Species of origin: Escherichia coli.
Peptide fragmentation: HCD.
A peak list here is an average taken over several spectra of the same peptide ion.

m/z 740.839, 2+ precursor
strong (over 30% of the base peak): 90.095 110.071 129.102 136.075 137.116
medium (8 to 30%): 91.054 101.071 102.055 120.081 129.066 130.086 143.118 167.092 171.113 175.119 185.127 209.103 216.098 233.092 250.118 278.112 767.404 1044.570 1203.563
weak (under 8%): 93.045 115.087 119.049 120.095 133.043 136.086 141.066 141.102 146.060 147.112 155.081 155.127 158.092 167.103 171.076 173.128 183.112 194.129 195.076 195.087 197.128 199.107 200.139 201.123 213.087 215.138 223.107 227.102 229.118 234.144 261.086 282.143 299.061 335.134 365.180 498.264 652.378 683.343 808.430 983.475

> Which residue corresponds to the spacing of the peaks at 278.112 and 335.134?
The residue mass of glycine (G) is 57.021, which matches the gap of 57.022.

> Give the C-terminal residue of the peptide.
K, that is, lysine.

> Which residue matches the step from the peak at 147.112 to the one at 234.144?
The difference is 87.032, which corresponds to serine (S), residue mass 87.032.

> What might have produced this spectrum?
NYGYTDDRVYSK
Estimated confidence: 0.99
Alternative assignments: none close

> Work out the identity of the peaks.
147.112 y(1) | 234.144 y(2) | 652.378 y(5) | 767.404 y(6) | 983.475 y(8) | 1203.563 y(10) | 278.112 b(2) | 335.134 b(3) | 129.102 y(1)-H2O | 130.086 y(1)-NH3 | 261.086 b(2)-NH3 | 250.118 a(2) | 136.075 imm(Y)

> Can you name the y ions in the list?
y1, y2, y5, y6, y8 and y10.

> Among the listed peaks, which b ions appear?
b2 and b3.

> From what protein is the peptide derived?
Fructose-bisphosphate aldolase class 1 (fbaB, P0A991), residues 251 to 262.

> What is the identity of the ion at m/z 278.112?
At m/z 278.112 the ion is b(2), which denotes the first 2 residues (NY), charge 1+.